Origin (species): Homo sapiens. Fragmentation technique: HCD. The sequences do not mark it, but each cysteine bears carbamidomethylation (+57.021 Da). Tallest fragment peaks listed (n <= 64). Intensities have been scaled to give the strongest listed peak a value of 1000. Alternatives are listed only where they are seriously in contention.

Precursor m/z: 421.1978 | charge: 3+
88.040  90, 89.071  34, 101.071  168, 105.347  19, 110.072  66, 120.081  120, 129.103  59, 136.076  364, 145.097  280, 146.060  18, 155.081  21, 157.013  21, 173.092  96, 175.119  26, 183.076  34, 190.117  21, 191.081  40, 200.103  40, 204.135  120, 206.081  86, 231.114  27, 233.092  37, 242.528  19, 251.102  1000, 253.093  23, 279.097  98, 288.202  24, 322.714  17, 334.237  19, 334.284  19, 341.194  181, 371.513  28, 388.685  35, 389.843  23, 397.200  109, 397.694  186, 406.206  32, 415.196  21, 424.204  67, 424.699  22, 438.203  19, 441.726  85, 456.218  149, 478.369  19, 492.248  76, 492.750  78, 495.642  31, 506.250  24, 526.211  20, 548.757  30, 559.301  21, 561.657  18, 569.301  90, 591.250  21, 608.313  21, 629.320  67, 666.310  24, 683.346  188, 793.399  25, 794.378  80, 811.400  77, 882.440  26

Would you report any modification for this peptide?
Negative.

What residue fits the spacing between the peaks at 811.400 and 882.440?
The separation is 71.040, consistent with alanine (A) at residue mass 71.037.

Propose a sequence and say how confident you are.
DYTAQNLDHGK, high

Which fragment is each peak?
mz,ion
88.040,a1
101.071,imm Q
110.072,imm H
129.103,y1-H2O
136.076,imm Y
145.097,int(TA-CO)
155.081,int(TA-H2O)
173.092,int(TA)
200.103,int(AQ)
204.135,y2
251.102,a2
253.093,int(DH)
279.097,b2
341.194,y3
397.200,y7-H2O++
397.694,y7-NH3++
406.206,y7++
415.196,parent-H2O+++
438.203,y4-H2O
441.726,y8++
456.218,y4
492.248,y9++
492.750,y9++ isotope
569.301,y5
666.310,y6-NH3
683.346,y6
793.399,y7-H2O
794.378,y7-NH3
811.400,y7
882.440,y8